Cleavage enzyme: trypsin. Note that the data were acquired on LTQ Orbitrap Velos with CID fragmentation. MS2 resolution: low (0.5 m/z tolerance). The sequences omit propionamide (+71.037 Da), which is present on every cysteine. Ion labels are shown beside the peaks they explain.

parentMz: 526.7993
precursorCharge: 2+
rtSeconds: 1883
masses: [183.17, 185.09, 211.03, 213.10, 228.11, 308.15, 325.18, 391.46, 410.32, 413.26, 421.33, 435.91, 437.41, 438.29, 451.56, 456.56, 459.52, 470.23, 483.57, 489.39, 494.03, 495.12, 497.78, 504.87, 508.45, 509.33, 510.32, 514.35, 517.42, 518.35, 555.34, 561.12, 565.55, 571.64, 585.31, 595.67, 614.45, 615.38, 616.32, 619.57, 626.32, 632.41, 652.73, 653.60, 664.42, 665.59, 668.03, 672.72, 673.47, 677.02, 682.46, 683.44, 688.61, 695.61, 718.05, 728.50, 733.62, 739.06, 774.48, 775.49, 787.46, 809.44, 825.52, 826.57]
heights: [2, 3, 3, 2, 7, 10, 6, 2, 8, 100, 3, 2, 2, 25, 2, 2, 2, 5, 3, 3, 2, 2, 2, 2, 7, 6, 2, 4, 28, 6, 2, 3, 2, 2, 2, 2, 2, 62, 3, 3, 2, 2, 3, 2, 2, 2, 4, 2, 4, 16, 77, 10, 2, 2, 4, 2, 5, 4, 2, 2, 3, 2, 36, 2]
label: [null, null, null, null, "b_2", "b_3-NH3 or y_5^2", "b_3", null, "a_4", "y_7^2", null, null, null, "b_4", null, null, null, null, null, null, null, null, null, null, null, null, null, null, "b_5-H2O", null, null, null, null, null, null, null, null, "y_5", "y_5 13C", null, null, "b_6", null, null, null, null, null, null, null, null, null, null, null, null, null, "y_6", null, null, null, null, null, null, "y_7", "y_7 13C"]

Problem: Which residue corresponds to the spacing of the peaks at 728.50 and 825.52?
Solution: Observed difference: 97.02. Matching residue: proline (P). Residue mass: 97.05.

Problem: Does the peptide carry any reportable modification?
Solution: Yes. On the peptide: oxidation on M8.

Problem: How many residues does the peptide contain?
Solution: The peptide is 9 residues long.

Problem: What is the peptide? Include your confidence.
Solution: INPLPPVM[Oxidation]R (99%)

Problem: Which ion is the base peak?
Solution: m/z 413.26 = y_7^2; the last 7 residues (PLPPVMR), charge 2+.

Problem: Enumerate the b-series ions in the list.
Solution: b2, b3, b4 and b6.

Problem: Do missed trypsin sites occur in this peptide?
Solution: No site was missed.

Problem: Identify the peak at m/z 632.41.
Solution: m/z 632.41 corresponds to b_6, i.e. the first 6 residues (INPLPP), charge 1+.